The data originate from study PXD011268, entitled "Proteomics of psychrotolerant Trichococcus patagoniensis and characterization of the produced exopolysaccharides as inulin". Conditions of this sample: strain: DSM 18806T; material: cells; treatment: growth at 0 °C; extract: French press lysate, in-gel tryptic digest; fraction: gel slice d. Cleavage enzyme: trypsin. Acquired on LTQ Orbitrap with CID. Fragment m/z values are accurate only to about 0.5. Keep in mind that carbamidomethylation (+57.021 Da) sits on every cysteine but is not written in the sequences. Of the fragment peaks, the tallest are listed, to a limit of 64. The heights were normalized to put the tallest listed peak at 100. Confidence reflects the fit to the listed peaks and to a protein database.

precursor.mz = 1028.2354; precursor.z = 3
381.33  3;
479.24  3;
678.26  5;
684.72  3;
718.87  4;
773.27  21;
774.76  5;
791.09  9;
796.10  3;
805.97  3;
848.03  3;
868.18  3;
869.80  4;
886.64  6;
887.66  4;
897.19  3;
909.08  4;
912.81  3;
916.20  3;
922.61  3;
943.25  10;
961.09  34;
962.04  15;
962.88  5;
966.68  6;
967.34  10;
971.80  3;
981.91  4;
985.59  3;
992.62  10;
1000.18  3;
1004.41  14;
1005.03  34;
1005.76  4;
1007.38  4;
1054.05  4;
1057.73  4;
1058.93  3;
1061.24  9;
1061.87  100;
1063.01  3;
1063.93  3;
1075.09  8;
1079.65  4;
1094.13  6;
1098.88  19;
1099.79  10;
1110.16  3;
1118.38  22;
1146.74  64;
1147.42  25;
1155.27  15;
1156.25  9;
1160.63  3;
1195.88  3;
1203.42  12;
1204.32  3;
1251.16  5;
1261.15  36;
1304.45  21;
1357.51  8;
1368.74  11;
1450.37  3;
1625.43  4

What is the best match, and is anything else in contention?
AIYQSDLGINPANDGSVIRLVIPALTSER
Match confidence: confident

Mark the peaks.
mz,ion
678.26,b6
773.27,y7
791.09,b7
805.97,y15++
848.03,b8
943.25,b9-H2O
967.34,y9-H2O
992.62,b19++
1005.03,y19++
1061.87,y20++
1098.88,b21++
1118.38,y21++
1146.74,y22++
1155.27,b11-NH3 or b22++
1203.42,y23++
1261.15,y24++
1304.45,y25++
1357.51,b13